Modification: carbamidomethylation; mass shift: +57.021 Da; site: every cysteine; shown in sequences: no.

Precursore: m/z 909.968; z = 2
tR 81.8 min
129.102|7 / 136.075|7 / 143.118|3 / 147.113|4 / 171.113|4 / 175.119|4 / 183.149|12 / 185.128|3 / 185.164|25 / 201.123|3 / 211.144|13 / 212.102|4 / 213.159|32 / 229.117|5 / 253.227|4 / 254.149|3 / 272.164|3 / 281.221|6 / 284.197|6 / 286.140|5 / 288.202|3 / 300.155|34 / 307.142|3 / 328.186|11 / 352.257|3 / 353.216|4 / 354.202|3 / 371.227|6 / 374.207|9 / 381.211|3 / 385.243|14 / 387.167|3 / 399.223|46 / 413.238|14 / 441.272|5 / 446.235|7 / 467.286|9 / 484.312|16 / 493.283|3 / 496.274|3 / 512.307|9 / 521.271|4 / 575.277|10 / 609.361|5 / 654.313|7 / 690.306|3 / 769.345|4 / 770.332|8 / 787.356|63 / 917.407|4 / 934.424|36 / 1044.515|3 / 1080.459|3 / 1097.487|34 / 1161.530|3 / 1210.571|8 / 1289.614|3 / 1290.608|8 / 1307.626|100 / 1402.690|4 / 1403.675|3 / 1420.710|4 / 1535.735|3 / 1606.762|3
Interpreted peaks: y1+ +K 147.113, y4+ +NGQ 446.235, y5+ +E 575.277, y6+ +D 690.306, y7+ +P 787.356, y8+ +F 934.424, y9+ +Y 1097.487, y10+ +I 1210.571, y11+ +P 1307.626, y11++ 654.313, y12+ +L 1420.710, y13+ +D 1535.735, y14+ +A 1606.762, b2+ +VL 213.159, b3+ +A 284.197, b4+ +D 399.223, b5+ +L 512.307, b6+ +P 609.361, y1-H2O+ 129.102, y7-H2O+ 769.345, y7-NH3+ 770.332, y8-NH3+ 917.407, y9-NH3+ 1080.459, y11-H2O+ 1289.614, y11-NH3+ 1290.608, y12-H2O+ 1402.690, y12-NH3+ 1403.675, b4-H2O+ 381.211, a2+ 185.164, a4+ 371.227, a5+ 484.312, int(LP-CO) 183.149, int(LA) 185.128, int(DL-CO) 201.123, int(LP) 211.144, int(DL) 229.117, int(LAD) 300.155, int(PIY) 374.207, int(LADL) 413.238, int(PIYF) 521.271, immonium Y 136.075
Best hit: VLADLPIYFPDENGQK
Match probability: 99%
Monoisotopic mass: 1817.9200 Da
Share of listed intensity explained: 85%
Cleavages seen: 12 of 15
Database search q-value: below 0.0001
Precursor neutral mass: 1817.921 Da

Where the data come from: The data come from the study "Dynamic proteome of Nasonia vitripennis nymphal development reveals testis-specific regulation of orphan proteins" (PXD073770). Source species: Nasonia vitripennis. Digestion protease: trypsin. Mass spectrometer used: Q Exactive HF.